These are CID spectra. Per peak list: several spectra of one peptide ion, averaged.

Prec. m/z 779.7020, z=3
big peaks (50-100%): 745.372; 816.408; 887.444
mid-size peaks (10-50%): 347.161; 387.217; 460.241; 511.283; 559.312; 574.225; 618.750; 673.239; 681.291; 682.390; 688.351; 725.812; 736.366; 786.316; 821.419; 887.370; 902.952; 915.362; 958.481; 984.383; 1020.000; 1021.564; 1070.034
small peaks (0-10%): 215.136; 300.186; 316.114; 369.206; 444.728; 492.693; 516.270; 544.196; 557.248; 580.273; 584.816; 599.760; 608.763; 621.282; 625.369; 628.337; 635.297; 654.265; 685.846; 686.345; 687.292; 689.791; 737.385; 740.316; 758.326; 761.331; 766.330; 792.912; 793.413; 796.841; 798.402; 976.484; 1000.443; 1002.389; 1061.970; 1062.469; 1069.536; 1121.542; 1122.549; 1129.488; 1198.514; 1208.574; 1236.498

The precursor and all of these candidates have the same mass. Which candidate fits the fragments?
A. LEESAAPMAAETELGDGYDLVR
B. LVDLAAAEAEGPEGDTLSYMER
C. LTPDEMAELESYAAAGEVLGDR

Which one? C, LTPDEMAELESYAAAGEVLGDR.

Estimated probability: 99%
Ions assigned:
745.372 y7
887.444 y9
816.408 y8
958.481 y10
688.351 y6
559.312 y5
460.241 y4
887.370 b8
347.161 y3
673.239 int(PDEMAE)
687.292 b6
1062.469 y20++ isotope
1000.443 b9
1198.514 b11-H2O
758.326 b7
215.136 b2
1122.549 y11 isotope
1121.542 y11
1061.970 y20++
1208.574 y12
740.316 b7-H2O
1129.488 b10
544.196 int(PDEMA)
798.402 y8-H2O